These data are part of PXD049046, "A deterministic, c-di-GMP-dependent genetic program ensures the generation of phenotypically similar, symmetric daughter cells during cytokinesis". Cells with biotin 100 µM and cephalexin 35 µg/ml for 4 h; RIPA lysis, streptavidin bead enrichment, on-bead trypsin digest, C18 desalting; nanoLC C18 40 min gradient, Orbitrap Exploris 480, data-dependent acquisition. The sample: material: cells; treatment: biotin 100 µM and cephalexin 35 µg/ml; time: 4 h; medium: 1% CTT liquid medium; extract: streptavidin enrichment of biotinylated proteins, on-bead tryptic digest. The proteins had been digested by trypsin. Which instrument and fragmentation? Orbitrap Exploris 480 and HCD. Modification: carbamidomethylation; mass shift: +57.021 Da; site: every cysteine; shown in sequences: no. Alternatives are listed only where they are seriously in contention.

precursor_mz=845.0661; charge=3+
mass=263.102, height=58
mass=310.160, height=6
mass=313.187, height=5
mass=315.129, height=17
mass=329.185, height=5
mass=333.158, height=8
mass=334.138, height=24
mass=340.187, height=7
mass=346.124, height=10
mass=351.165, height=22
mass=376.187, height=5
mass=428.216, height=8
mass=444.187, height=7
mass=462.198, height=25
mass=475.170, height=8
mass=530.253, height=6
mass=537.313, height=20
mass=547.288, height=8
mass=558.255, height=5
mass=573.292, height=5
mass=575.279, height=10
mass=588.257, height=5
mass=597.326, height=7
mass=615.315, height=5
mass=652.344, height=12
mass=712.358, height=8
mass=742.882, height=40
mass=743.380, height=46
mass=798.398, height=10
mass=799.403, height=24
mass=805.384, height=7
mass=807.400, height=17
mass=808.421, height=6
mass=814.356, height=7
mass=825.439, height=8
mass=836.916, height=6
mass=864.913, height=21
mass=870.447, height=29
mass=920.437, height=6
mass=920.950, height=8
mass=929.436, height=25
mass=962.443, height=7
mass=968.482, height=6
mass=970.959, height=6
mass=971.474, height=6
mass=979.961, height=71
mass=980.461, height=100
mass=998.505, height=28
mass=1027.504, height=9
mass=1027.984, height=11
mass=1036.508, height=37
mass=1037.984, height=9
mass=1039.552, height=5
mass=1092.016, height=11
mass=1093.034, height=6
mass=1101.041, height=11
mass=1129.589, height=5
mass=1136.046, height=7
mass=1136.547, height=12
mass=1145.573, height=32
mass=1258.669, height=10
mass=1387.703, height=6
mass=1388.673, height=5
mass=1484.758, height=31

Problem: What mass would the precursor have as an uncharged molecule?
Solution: Using (m/z − 1.00728) × 3, the mass is 2532.176 Da.

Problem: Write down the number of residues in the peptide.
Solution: It contains 21 residues.

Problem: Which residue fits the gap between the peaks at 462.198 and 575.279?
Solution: Delta = 113.081; match: leucine or isoleucine (L/I) (residue mass 113.084).

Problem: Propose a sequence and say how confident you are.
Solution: FDAQLTEDEPELFQAFDAYRK
Match confidence: 99%

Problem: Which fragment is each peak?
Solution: 537.31: y4 | 652.34: y5 | 799.40: y6 | 870.45: y7 | 998.51: y8 | 1145.57: y9 | 573.29: y9²⁺ | 1258.67: y10 | 1387.70: y11 | 1484.76: y12 | 742.88: y12²⁺ | 807.40: y13²⁺ | 864.91: y14²⁺ | 929.44: y15²⁺ | 979.96: y16²⁺ | 1036.51: y17²⁺ | 1136.05: y19²⁺ | 263.10: b2 | 334.14: b3 | 462.20: b4 | 575.28: b5 | 805.38: b7 | 798.40: y13-H2O²⁺ | 920.44: y15-H2O²⁺ | 970.96: y16-H2O²⁺ | 1027.50: y17-H2O²⁺ | 1027.98: y17-NH3²⁺ | 1092.02: y18-NH3²⁺ | 444.19: b4-H2O | 558.26: b5-NH3 | 547.29: a5 | 313.19: internal AQL | 315.13: internal DAQ | 340.19: internal PEL | 346.12: internal TED | 428.22: internal DAQL | 475.17: internal TEDE | 615.32: internal PELFQ | 743.38: y12²⁺ M+1 | 980.46: y16²⁺ M+1 | 1136.55: y19²⁺ M+1